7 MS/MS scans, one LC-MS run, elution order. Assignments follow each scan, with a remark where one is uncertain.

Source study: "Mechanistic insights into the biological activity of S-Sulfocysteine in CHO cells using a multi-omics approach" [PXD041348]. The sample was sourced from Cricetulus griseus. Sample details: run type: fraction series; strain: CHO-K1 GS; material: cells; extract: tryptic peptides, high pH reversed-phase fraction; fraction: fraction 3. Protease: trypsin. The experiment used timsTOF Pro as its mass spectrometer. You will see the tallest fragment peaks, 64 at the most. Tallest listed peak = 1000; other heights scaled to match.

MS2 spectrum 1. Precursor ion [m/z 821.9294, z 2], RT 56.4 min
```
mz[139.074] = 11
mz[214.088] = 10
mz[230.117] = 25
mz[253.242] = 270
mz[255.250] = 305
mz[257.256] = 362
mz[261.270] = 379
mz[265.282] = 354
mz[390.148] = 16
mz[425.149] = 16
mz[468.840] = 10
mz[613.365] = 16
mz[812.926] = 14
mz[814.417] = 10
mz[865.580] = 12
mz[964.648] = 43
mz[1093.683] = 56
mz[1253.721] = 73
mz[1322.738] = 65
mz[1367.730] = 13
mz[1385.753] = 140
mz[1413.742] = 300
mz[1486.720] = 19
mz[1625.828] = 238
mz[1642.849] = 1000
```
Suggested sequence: [+304.2071]-K[+304.2071]GAVEC[+57.0215]C[+57.0215]PN
Conf.: good
Residues whose order the peaks leave open: K1-A3, P8-N9
Peaks accounted for: 230.117 y2; 390.148 y3; 865.580 b3; 964.648 b4; 1093.683 b5; 1253.721 b6; 1413.742 b7; 1385.753 a7; 812.926 precursor-H2O^2

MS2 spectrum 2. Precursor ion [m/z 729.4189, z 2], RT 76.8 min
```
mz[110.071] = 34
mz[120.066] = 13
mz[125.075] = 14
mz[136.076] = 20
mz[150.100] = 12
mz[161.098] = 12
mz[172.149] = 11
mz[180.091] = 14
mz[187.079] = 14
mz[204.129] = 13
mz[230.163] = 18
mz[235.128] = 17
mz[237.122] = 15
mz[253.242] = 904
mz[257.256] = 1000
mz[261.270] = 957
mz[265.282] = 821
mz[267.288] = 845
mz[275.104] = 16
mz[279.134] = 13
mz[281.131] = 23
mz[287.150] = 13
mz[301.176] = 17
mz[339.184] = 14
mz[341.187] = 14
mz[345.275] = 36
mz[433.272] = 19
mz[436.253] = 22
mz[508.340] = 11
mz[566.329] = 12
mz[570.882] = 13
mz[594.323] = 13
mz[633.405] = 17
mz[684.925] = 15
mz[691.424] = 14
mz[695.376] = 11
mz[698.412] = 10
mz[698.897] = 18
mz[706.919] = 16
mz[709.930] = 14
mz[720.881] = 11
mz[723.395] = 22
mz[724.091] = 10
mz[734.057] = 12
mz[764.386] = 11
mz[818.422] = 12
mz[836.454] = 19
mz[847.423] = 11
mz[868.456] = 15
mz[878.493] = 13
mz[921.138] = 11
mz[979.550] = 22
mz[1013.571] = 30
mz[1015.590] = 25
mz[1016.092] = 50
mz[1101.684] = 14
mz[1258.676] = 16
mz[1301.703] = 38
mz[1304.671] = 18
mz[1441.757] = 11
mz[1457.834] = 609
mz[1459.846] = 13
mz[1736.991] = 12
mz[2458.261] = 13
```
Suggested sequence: [+304.2071]-MGTELNGK[+304.2071]
Conf.: speculative
Peaks accounted for: 508.340 y2; 436.253 b1; 594.323 b3; 836.454 b5; 566.329 a3; 1457.834 precursor

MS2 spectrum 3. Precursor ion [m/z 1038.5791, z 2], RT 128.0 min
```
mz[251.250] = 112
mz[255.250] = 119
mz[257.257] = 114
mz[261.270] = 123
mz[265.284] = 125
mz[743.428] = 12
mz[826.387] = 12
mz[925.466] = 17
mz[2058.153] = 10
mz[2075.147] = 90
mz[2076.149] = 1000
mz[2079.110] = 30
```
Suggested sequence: [+304.2071]-SMSTDVPLVVEYK[+304.2071]
Conf.: good
From protein: Proliferating cell nuclear antigen (PCNA, P57761)
Position in protein: 228-240
Protein's organism: Cricetulus griseus
Residues whose order the peaks leave open: S1-D5, P7-V10, E11-K13
Peaks accounted for: 743.428 y3; 826.387 b5; 925.466 b6; 2076.149 precursor

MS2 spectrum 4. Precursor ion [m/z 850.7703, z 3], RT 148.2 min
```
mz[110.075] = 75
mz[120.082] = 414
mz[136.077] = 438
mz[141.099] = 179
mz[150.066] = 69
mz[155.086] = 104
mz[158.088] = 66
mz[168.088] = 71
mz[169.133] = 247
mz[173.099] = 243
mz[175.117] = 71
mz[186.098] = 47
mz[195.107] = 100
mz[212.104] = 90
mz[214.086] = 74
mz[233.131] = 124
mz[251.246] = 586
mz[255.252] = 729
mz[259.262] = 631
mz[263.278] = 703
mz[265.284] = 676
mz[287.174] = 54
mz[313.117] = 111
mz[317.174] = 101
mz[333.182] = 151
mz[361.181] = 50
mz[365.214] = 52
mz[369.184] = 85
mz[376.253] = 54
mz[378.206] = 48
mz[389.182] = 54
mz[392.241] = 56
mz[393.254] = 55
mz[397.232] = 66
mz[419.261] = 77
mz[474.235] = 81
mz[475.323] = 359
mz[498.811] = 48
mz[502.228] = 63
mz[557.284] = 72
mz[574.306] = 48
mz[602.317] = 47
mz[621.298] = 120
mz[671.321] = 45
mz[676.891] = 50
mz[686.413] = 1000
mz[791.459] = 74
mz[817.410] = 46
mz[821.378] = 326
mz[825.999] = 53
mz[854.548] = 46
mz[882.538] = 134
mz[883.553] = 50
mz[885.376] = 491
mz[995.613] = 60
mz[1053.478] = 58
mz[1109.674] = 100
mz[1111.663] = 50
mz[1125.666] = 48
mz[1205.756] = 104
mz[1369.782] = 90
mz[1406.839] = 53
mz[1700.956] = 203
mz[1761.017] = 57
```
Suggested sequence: [+304.2071]-AVPNPVINPYQPAPPSGYFM[+15.9949]A
Conf.: tentative
Alternative assignments: [+304.2071]-AVPNPVINPYQPAP[+15.9949]PSGYFMA (speculative); [+304.2071]-AVPNPVINPYQPAPP[+15.9949]SGYFMA (speculative)
Too few site-determining ions to place the modification firmly.
Peaks accounted for (top candidate): 885.376 y8; 1053.478 y10; 376.253 b1; 475.323 b2; 686.413 b4; 882.538 b6; 995.613 b7; 1109.674 b8; 1369.782 b10; 854.548 a6; 389.182 internal PYQ; 502.228 internal PPSGY; 120.082 imm(F); 136.077 imm(Y)

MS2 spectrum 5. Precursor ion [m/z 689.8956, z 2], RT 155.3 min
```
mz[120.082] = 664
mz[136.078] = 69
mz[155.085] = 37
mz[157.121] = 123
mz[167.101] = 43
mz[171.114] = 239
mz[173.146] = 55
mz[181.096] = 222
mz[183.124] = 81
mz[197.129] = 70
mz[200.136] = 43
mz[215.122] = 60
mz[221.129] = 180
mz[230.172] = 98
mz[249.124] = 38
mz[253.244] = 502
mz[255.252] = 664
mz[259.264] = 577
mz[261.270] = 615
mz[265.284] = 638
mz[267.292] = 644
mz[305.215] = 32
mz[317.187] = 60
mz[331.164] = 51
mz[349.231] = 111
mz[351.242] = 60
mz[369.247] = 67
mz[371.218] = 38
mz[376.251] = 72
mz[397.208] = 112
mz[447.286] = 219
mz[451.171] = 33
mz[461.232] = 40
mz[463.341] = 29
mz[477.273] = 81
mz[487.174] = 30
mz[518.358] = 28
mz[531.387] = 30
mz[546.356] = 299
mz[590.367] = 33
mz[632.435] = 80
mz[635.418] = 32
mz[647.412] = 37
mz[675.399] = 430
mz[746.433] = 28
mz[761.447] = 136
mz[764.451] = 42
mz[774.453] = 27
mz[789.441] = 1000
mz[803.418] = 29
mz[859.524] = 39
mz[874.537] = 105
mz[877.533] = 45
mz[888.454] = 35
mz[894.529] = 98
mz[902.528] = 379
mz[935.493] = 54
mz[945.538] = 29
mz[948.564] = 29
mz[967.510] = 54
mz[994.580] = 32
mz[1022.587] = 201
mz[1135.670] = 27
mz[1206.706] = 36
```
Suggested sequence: [+304.2071]-AAVENLPTFL
Conf.: firm
From protein: Importin subunit beta-1 (Kpnb1, A0A8C2MAC8)
Position in protein: 28-37
Protein's organism: Cricetulus griseus
Residues whose order the peaks leave open: P7-L10
Peaks accounted for: 477.273 y4; 376.251 b1; 447.286 b2; 546.356 b3; 675.399 b4; 789.441 b5; 902.528 b6; 518.358 a3; 761.447 a5; 120.082 imm(F); 305.215 whole tag

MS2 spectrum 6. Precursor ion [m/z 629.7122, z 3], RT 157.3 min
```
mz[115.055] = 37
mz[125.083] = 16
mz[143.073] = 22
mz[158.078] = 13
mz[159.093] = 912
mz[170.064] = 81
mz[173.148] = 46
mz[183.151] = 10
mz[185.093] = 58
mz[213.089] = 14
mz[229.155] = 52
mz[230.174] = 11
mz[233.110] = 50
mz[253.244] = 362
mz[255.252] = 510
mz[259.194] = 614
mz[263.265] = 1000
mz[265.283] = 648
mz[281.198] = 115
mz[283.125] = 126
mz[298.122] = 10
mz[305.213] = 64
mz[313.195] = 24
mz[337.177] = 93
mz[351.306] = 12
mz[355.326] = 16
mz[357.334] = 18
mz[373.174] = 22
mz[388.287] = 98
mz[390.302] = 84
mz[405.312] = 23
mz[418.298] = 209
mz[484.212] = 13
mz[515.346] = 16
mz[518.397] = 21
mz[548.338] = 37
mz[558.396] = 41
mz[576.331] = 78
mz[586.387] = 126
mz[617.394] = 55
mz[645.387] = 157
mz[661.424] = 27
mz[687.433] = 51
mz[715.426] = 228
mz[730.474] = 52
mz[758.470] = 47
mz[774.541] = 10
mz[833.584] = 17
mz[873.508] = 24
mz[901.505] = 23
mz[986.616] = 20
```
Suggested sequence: [+304.2071]-LPAEWPDK[+304.2071]LPL
Conf.: fair
Peaks accounted for: 229.155 y2; 774.541 y4; 986.616 y6; 418.298 b1; 515.346 b2; 586.387 b3; 715.426 b4; 901.505 b5; 390.302 a1; 558.396 a3; 687.433 a4; 873.508 a5; 645.387 internal PDK[+304.2071]; 758.470 internal PDK[+304.2071]L; 159.093 imm(W); 305.213 whole tag

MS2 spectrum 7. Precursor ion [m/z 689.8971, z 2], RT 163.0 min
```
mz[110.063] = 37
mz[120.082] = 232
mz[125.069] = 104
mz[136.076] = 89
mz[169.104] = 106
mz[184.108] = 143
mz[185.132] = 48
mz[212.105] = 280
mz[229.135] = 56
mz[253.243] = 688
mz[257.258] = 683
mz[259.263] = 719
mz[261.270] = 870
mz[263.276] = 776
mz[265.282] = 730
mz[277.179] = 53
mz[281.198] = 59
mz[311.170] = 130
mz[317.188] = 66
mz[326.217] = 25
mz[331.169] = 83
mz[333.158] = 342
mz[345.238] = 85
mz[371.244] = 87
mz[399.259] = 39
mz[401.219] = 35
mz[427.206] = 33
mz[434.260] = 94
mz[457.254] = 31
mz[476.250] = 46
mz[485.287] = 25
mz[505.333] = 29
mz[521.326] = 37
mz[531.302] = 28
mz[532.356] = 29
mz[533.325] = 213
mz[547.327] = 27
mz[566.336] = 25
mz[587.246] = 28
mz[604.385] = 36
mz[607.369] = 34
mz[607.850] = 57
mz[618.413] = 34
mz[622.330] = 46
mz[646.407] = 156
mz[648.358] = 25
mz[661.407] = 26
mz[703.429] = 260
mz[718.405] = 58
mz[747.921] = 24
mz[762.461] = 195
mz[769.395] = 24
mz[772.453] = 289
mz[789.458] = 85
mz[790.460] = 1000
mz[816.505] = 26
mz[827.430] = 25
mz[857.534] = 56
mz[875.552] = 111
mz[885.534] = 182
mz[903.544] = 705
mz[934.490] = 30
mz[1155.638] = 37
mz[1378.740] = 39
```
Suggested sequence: [+304.2071]-EVLGSLPNVF
Conf.: firm
Residues whose order the peaks leave open: P7-F10
Peaks accounted for: 476.250 y4; 434.260 b1; 533.325 b2; 646.407 b3; 703.429 b4; 790.460 b5; 903.544 b6; 772.453 b5-H2O; 885.534 b6-H2O; 505.333 a2; 618.413 a3; 762.461 a5; 875.552 a6; 311.170 internal PNV; 120.082 imm(F)